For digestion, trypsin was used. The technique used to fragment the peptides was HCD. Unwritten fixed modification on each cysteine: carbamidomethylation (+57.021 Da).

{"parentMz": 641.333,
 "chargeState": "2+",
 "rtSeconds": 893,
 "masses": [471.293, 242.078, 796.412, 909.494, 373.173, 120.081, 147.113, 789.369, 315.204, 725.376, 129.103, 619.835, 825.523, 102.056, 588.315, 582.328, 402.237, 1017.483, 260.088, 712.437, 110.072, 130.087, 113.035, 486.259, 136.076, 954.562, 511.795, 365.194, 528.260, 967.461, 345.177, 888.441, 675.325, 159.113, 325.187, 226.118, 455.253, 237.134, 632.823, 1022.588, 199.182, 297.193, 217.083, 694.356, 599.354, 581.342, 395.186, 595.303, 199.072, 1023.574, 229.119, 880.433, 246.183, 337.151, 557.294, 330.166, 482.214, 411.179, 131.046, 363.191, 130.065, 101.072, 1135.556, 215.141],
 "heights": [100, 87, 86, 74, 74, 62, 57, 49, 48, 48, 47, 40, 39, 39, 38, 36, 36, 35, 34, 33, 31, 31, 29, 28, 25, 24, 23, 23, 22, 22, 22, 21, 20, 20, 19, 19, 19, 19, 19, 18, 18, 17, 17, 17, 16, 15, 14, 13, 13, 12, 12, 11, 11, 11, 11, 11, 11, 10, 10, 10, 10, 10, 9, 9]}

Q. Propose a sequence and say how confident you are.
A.
1) (carb)-SEILAHWSPAK - firm

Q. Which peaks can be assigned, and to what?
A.
102.056: imm(E)
110.072: imm(H)
129.103: y1-H2O
130.087: y1-NH3
131.046: b1
147.113: y1
242.078: b2-H2O
260.088: b2
297.193: y3-H2O
315.204: y3
345.177: a3
363.191: y6++
373.173: b3
395.186: int(AHW)
402.237: y4
411.179: int(HWS)
455.253: y8++
482.214: int(AHWS)
486.259: b4
511.795: y9++
557.294: b5
588.315: y5
632.823: parent-NH3++
694.356: b6
725.376: y6
796.412: y7
880.433: b7
909.494: y8
967.461: b8
1022.588: y9
1135.556: b10

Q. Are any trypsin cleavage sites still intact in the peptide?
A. Missed sites: 0.

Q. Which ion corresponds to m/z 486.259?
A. m/z 486.259 is assigned as b4, that is, the first 4 residues (SEIL), charge 1+.

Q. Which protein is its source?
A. Apolipoprotein B-100 (APOB, P04114), residues 1135 to 1145.